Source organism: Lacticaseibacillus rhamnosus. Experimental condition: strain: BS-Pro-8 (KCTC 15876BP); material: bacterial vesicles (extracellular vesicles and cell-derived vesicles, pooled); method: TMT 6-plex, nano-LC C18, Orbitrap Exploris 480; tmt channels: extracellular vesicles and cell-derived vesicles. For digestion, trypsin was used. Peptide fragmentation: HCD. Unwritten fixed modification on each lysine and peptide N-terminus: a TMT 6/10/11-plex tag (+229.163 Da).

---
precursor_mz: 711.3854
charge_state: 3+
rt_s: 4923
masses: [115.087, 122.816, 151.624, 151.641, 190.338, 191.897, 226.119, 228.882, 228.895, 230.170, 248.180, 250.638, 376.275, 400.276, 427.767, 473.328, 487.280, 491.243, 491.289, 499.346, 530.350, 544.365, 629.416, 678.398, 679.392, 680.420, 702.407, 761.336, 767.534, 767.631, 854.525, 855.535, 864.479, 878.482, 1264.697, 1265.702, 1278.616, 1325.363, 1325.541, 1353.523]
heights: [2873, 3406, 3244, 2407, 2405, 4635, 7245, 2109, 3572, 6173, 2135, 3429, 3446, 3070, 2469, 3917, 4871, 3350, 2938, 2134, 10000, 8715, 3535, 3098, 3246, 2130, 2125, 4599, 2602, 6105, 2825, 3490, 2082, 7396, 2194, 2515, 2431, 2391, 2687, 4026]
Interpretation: YLATADENGNPQVGPK (0.90)
Modifications: only the fixed ones
Formula: C88[13C]8H152N22[15N]2O30
Monoisotopic mass: 2131.1315 Da
Share of listed intensity explained: 26%
Backbone bonds with an ion: 6 of 15
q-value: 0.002
Termini: one end was not made by the enzyme
Assigned peaks: {"230.17": "cleaved tag", "376.28": "y1", "427.77": "y6²⁺", "473.33": "y2", "530.35": "y3", "629.42": "y4", "678.40": "b4", "854.53": "y6", "1278.62": "b10"}